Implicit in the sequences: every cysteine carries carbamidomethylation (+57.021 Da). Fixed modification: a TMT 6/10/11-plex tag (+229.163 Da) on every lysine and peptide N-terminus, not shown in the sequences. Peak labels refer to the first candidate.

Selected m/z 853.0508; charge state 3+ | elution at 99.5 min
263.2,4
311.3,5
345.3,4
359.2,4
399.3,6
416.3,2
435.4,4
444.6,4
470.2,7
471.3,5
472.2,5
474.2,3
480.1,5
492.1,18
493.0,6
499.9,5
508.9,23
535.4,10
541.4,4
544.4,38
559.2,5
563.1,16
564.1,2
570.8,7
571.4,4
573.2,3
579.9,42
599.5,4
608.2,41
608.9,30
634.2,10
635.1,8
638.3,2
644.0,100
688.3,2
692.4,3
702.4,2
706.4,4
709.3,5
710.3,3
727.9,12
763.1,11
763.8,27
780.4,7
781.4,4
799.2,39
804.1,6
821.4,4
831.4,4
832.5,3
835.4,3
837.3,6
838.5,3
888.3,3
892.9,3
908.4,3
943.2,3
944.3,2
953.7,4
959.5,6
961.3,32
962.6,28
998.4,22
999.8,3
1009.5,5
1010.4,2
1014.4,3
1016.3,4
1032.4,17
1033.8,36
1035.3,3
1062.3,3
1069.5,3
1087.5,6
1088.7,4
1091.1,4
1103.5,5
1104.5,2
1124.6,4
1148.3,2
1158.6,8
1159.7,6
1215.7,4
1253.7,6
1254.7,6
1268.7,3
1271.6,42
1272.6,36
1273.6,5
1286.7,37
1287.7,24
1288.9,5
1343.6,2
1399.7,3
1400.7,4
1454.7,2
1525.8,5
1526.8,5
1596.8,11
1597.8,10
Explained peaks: 644.0 b12++, 579.9 b10++, 1271.6 y14+, 608.2 b11++, 799.2 b16++, 544.4 b9++, 1286.7 b12+, 1033.8 b21++, 1272.6 y14+ isotope, 961.3 y10+, 763.8 b15++, 1287.7 b12+ isotope, 508.9 b8++, 998.4 b8-H2O+ or b20++, 492.1 y5+, 1032.4 y11+, 563.1 y6+, 727.9 b14++, 763.1 y8+, 1596.8 b16+, 1597.8 b16+ isotope, 634.2 y7+, 1158.6 b10+, 1087.5 b9+, 1159.7 b10+ isotope, 959.5 b7+, 493.0 y5+ isotope, 1103.5 y12+, 1526.8 b15+ isotope, 1525.8 b15+, 1088.7 b9+ isotope, 831.4 b5+, 1016.3 b8+, 263.2 y2+, 1215.7 b11+, 1069.5 b9-H2O+, 474.2 y5-H2O+, 888.3 b6+, 1399.7 y16+, 573.2 b3+, 1268.7 b12-H2O+, 1014.4 y11-H2O+, 1104.5 y12+ isotope, 1454.7 b14+, 702.4 b4+, 564.1 y6+ isotope
Call: IDDEEGAGAAGAPAAAPTEAAGGDDE (high)
Modified residues: only the fixed ones
Chemical formula: C101[13C]4H162N27[15N]O46
Theoretical neutral mass: 2556.1303 Da
Precursor mass error: +0.1 ppm
Share of listed intensity explained: 73%
Backbone bonds with an ion: 18 of 25
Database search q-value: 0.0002
Organism: Paratrimastix pyriformis
Observed mass: 2556.131 Da

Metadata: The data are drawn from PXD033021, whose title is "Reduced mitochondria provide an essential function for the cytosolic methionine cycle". Biological source: Paratrimastix pyriformis. Sample conditions: material: cells; tmt channels: differential centrifugation subcellular fractions (LOPIT). Peptides were produced with trypsin as the protease. Instrument and fragmentation method: Orbitrap Fusion, CID. The fragment scans are low resolution (about ±0.5 m/z).